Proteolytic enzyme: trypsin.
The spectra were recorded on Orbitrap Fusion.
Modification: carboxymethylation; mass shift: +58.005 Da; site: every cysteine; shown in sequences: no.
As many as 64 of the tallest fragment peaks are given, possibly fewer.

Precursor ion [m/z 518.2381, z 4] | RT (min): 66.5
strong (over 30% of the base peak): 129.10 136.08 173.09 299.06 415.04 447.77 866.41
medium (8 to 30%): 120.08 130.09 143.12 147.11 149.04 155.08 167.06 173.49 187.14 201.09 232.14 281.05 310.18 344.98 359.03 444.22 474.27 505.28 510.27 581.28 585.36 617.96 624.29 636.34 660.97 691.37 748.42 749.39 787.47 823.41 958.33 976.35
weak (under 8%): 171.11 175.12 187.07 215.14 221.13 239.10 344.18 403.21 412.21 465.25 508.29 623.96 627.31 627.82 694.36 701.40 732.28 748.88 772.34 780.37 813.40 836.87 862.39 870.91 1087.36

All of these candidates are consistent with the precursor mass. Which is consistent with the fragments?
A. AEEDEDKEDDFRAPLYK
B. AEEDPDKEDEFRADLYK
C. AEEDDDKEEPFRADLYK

A (AEEDEDKEDDFRAPLYK). Tally of matched b and y ions: 11 for A, 6 for B and 7 for C.

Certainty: firm
Annotation:
147.11: y1
310.18: y2
447.77: y7^2+
505.28: y8^2+
627.31: y10^2+
691.37: y11^2+
748.88: y12^2+
813.40: y13^2+
870.91: y14^2+
623.96: y15^3+
201.09: b2
129.10: y1-18
130.09: y1-17
862.39: y14-17^2+
173.09: a2
120.08: Imm-F
136.08: Imm-Y
624.29: y15^3+ 13C
627.82: y10^2+ 13C